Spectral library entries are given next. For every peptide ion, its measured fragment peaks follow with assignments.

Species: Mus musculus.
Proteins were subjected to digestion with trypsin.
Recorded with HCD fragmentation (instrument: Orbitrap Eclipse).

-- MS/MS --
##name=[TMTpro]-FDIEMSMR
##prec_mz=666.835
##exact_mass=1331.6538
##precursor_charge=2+
| peak | MZ | Abund | Ion |
| --- | --- | --- | --- |
| 1 | 158.093 | 10 | y1-NH3 |
| 2 | 175.119 | 28 | y1 |
| 3 | 181.598 | 11 |  |
| 4 | 181.604 | 42 |  |
| 5 | 230.170 | 10 |  |
| 6 | 289.134 | 11 | y2-NH3 |
| 7 | 305.215 | 9 | cleaved tag |
| 8 | 376.166 | 6 | y3-NH3 |
| 9 | 393.192 | 6 | y3 |
| 10 | 452.284 | 11 | b1 |
| 11 | 507.206 | 5 | y4-NH3 |
| 12 | 524.233 | 31 | y4 |
| 13 | 567.310 | 30 | b2 |
| 14 | 653.274 | 6 | y5 |
| 15 | 680.395 | 17 | b3 |
| 16 | 766.359 | 100 | y6 |
| 17 | 809.437 | 36 | b4 |
| 18 | 881.386 | 14 | y7 |
| 19 | 921.518 | 8 |  |
| 20 | 940.478 | 11 | b5 |
| 21 | 1009.493 | 5 | b6-H2O |
| 22 | 1027.509 | 8 | b6 |
| 23 | 1028.455 | 10 |  |
| 24 | 1103.500 | 14 |  |
| 25 | 1154.505 | 17 |  |
| 26 | 1157.509 | 7 |  |
| 27 | 1158.518 | 16 |  |
| 28 | 1160.519 | 17 |  |
| 29 | 1171.526 | 46 |  |
| 30 | 1172.525 | 85 |  |
| 31 | 1172.632 | 15 |  |
| 32 | 1174.535 | 26 |  |
| 33 | 1174.631 | 6 |  |
| 34 | 1175.536 | 50 |  |
| 35 | 1175.721 | 10 |  |
| 36 | 1176.540 | 66 |  |
| 37 | 1176.644 | 12 |  |
| 38 | 1177.543 | 98 |  |
| 39 | 1177.652 | 18 |  |
| 40 | 1204.536 | 10 |  |
Confidence in the match: 99%

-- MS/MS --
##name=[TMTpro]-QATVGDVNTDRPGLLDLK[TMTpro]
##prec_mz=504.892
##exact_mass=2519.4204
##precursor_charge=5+
| peak | MZ | Abund | Ion |
| --- | --- | --- | --- |
| 1 | 159.092 | 48 |  |
| 2 | 187.087 | 9 |  |
| 3 | 201.124 | 10 | TV internal |
| 4 | 272.124 | 8 | VGD internal |
| 5 | 280.180 | 7 |  |
| 6 | 294.178 | 11 |  |
| 7 | 303.183 | 7 |  |
| 8 | 305.215 | 13 | cleaved tag |
| 9 | 329.714 | 9 |  |
| 10 | 392.247 | 6 |  |
| 11 | 429.736 | 6 |  |
| 12 | 433.273 | 39 | b1 |
| 13 | 450.318 | 7 |  |
| 14 | 451.320 | 100 | y1 |
| 15 | 489.336 | 9 |  |
| 16 | 495.765 | 7 |  |
| 17 | 564.405 | 19 | y2 |
| 18 | 587.348 | 27 | b3-H2O |
| 19 | 588.405 | 6 |  |
| 20 | 605.358 | 32 | b3 |
| 21 | 606.378 | 12 |  |
| 22 | 652.379 | 7 |  |
| 23 | 679.431 | 15 | y3 |
| 24 | 704.427 | 6 | b4 |
| 25 | 707.425 | 6 | y10-H2O 2+ |
| 26 | 716.429 | 8 | y10 2+ |
| 27 | 735.422 | 25 |  |
| 28 | 767.405 | 10 |  |
| 29 | 773.450 | 15 | y11 2+ |
| 30 | 794.459 | 6 |  |
| 31 | 804.443 | 29 |  |
| 32 | 808.422 | 9 | b13 2+ |
| 33 | 822.453 | 29 |  |
| 34 | 850.966 | 6 |  |
| 35 | 864.964 | 6 | b14 2+ |
| 36 | 868.453 | 13 |  |
| 37 | 876.475 | 24 | b6 |
| 38 | 965.469 | 7 |  |
| 39 | 982.495 | 27 |  |
| 40 | 1253.611 | 13 |  |
Confidence in the match: 99%

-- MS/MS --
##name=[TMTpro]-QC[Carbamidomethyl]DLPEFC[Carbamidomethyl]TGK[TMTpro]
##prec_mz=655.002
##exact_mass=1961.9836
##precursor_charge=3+
| peak | MZ | Abund | Ion |
| --- | --- | --- | --- |
| 1 | 110.072 | 4 |  |
| 2 | 120.081 | 17 | imm(F) |
| 3 | 181.599 | 9 |  |
| 4 | 181.606 | 7 |  |
| 5 | 199.108 | 9 | PE-CO internal |
| 6 | 227.103 | 30 | PE internal |
| 7 | 230.171 | 8 |  |
| 8 | 233.181 | 4 |  |
| 9 | 305.215 | 5 | cleaved tag |
| 10 | 308.107 | 4 | FC[Carbamidomethyl] internal |
| 11 | 330.704 | 4 |  |
| 12 | 374.172 | 5 | PEF internal |
| 13 | 433.273 | 17 | b1 |
| 14 | 451.321 | 14 | y1 |
| 15 | 464.276 | 7 |  |
| 16 | 499.794 | 3 |  |
| 17 | 508.342 | 36 | y2 |
| 18 | 512.234 | 6 |  |
| 19 | 576.229 | 4 |  |
| 20 | 591.379 | 5 | y3-H2O |
| 21 | 609.389 | 36 | y3 |
| 22 | 622.837 | 49 |  |
| 23 | 645.830 | 6 |  |
| 24 | 660.400 | 11 |  |
| 25 | 708.330 | 100 | b3 |
| 26 | 733.441 | 7 |  |
| 27 | 769.419 | 18 | y4 |
| 28 | 793.420 | 14 | a4 |
| 29 | 807.462 | 3 |  |
| 30 | 820.415 | 4 |  |
| 31 | 821.414 | 72 | b4 |
| 32 | 916.489 | 7 | y5 |
| 33 | 1019.510 | 4 | a6 |
| 34 | 1047.508 | 22 | b6 |
| 35 | 1083.529 | 12 |  |
| 36 | 1087.539 | 6 |  |
| 37 | 1089.546 | 9 |  |
| 38 | 1142.576 | 4 | y7 |
| 39 | 1147.527 | 5 |  |
| 40 | 1153.539 | 3 |  |
Confidence in the match: 99%

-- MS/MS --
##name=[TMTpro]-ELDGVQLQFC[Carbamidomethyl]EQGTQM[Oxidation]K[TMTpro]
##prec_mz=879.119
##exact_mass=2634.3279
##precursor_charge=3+
| peak | MZ | Abund | Ion |
| --- | --- | --- | --- |
| 1 | 120.081 | 11 | imm(F) |
| 2 | 181.601 | 83 |  |
| 3 | 181.607 | 14 |  |
| 4 | 242.150 | 17 | QL internal |
| 5 | 262.086 | 7 | C[Carbamidomethyl]E-CO internal |
| 6 | 290.081 | 9 | C[Carbamidomethyl]E internal |
| 7 | 305.215 | 20 | cleaved tag |
| 8 | 308.106 | 8 | FC[Carbamidomethyl] internal |
| 9 | 386.730 | 7 |  |
| 10 | 388.288 | 8 |  |
| 11 | 409.733 | 7 |  |
| 12 | 410.235 | 7 |  |
| 13 | 419.140 | 7 |  |
| 14 | 434.257 | 21 | b1 |
| 15 | 451.320 | 57 | y1 |
| 16 | 473.763 | 7 |  |
| 17 | 516.344 | 7 |  |
| 18 | 534.358 | 26 | y2-CH4SO |
| 19 | 547.341 | 18 | b2 |
| 20 | 598.355 | 23 | y2 |
| 21 | 645.389 | 7 |  |
| 22 | 662.369 | 49 | b3 |
| 23 | 662.412 | 12 | y3-CH4SO |
| 24 | 719.390 | 83 | b4 |
| 25 | 726.412 | 15 | y3 |
| 26 | 790.463 | 28 | a5 |
| 27 | 818.458 | 92 | b5 |
| 28 | 820.487 | 22 | y5-CH4SO |
| 29 | 835.486 | 12 |  |
| 30 | 884.482 | 27 | y5 |
| 31 | 946.517 | 100 | b6 |
| 32 | 1012.541 | 9 | y6 |
| 33 | 1044.446 | 8 |  |
| 34 | 1059.599 | 39 | b7 |
| 35 | 1076.626 | 8 |  |
| 36 | 1187.662 | 19 | b8 |
| 37 | 1237.614 | 10 | y8-CH4SO |
| 38 | 1334.732 | 8 | b9 |
| 39 | 1385.686 | 9 |  |
| 40 | 1498.815 | 7 |  |
Confidence in the match: 99%